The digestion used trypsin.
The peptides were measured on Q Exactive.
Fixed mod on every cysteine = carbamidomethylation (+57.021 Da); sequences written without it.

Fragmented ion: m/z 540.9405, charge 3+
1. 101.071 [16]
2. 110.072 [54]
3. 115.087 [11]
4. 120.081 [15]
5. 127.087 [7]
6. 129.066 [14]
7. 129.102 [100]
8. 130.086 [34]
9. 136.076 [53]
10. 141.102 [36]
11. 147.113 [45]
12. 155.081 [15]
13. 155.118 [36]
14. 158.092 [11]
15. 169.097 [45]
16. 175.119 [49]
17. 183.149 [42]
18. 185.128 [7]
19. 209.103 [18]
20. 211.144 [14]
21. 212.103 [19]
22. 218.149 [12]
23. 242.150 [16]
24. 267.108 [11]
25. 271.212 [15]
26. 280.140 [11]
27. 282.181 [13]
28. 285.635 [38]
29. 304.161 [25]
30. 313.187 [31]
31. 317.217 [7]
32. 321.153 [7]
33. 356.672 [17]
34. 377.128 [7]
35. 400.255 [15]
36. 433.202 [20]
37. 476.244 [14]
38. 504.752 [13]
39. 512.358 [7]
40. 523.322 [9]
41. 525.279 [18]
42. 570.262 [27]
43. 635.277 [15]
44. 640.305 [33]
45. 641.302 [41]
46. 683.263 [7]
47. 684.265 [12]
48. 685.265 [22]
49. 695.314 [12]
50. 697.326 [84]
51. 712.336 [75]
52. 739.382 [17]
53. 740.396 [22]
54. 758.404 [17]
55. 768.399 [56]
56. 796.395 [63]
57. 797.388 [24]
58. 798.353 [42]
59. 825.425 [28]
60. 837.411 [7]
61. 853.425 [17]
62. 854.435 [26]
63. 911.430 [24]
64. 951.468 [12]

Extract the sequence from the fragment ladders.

Precursor at m/z 540.9405 and 3+, hence neutral mass 1619.800 Da.

y series, read from the C-terminus, beginning at water plus a proton (19.018):
y1 175.119: +156.101 = R
y2 304.161: +129.042 = E
y3 433.202: +129.041 = E
y4 570.262: +137.060 = H
y5 641.302: +71.040 = A
y6 712.336: +71.034 = A
y7 825.425: +113.089 = L/I
From the end of the y ladder to the whole peptide (MH+): 795.38 = a gap (residues unknown)

b series, N-terminal residue first, counted from a proton (1.007):
b? 525.279: +524.272 = a gap (residues unknown)
b? 640.305: +115.026 = D
b? 697.326: +57.021 = G
b? 796.395: +99.069 = V

Putting the steps together: {524.272}DGVLAAHEER. This is not a full sequence. Mass does not tell L from I, so L stands for either.

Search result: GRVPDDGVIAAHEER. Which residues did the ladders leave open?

GRVPD weighs 524.271, for the gap of 524.272.
Total: 1619.802 Da calculated, 1619.800 Da from the precursor.

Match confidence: 0.99
Fragment ions: 110.072 [immonium H]; 158.092 [y1-NH3]; 175.119 [y1]; 280.140 [int. AAH]; 285.635 [y4(2+)]; 304.161 [y2]; 321.153 [y5(2+)]; 356.672 [y6(2+)]; 433.202 [y3]; 525.279 [b5]; 570.262 [y4]; 640.305 [b6]; 641.302 [y5]; 695.314 [y6-NH3]; 697.326 [b7]; 712.336 [y6]; 768.399 [a8]; 796.395 [b8]; 825.425 [y7]